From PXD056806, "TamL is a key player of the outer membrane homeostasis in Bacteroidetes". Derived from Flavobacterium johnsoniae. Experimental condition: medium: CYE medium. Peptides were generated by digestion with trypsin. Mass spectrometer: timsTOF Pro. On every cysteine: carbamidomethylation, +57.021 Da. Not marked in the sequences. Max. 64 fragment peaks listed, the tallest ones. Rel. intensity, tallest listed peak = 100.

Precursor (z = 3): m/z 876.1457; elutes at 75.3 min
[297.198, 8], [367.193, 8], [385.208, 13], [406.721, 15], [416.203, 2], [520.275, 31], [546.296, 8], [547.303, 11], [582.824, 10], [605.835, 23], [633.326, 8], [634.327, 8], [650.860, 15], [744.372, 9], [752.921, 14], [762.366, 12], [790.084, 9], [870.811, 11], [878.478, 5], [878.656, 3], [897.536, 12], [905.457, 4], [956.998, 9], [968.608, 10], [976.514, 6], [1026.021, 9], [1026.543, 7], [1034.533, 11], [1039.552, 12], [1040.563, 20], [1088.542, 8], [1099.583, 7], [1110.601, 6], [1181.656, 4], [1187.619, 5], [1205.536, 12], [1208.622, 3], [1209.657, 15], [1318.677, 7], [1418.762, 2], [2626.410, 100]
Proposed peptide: LRENINALDAVVITAGTLESGDKAR (0.90)
Mods: none | Formula: C111H192N34O39 | Calculated monoisotopic mass: 2625.4086 Da | Share of listed intensity explained: 51% | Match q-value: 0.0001 | Protein match: Outer membrane cobalamin receptor protein (SAMN05444388_102490, A0A1M5JE59) | Position in protein: 94-118
Peak labels:
* 385.208 = internal DAVV
* 520.275 = b9++
* 546.296 = y5+
* 633.326 = y6+
* 744.372 = y7-H2O+
* 752.921 = b14-H2O++
* 762.366 = y7+
* 976.514 = y9+
* 1039.552 = b9+
* 1110.601 = b10+
* 1181.656 = a11+
* 1187.619 = y12-H2O+
* 1209.657 = b11+
* 1318.677 = y13+
* 2626.410 = p+